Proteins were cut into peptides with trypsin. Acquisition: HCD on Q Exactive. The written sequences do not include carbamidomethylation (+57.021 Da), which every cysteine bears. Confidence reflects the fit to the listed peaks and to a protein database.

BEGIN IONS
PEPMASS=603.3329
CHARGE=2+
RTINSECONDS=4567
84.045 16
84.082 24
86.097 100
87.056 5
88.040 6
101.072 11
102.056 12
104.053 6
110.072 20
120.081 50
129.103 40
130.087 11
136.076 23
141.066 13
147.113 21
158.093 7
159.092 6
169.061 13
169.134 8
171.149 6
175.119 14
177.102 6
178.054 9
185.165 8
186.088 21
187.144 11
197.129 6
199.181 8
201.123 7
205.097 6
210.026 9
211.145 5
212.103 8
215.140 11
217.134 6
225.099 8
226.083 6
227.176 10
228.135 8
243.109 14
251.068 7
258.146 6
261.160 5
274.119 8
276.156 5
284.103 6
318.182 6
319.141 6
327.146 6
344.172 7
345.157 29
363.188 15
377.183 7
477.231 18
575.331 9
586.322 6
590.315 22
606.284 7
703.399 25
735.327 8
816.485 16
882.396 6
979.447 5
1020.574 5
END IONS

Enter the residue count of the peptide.
Its length is 11 residues.

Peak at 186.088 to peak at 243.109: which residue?
The separation is 57.021, consistent with glycine (G) at residue mass 57.021.

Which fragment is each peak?
mz,ion
147.113,y1
276.156,y2
363.188,y3
477.231,y4
590.315,y5
703.399,y6
816.485,y7
1020.574,y9
186.088,b2
243.109,b3
129.103,y1-H2O
130.087,y1-NH3
258.146,y2-H2O
169.061,b2-NH3
225.099,b3-H2O
226.083,b3-NH3
158.093,a2
177.102,int. GF-CO
199.181,int. LL-CO
205.097,int. GF
227.176,int. LL
228.135,int. LN
261.160,int. FL
318.182,int. GFL
319.141,int. NGF
84.045,E-H2O immonium
84.082,K-NH3 immonium
86.097,L/I immonium
87.056,N immonium
102.056,E immonium
120.081,F immonium

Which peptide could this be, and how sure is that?
ANGFLLLNSEK
How sure: 99%

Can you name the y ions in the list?
y1, y2, y3, y4, y5, y6, y7 and y9.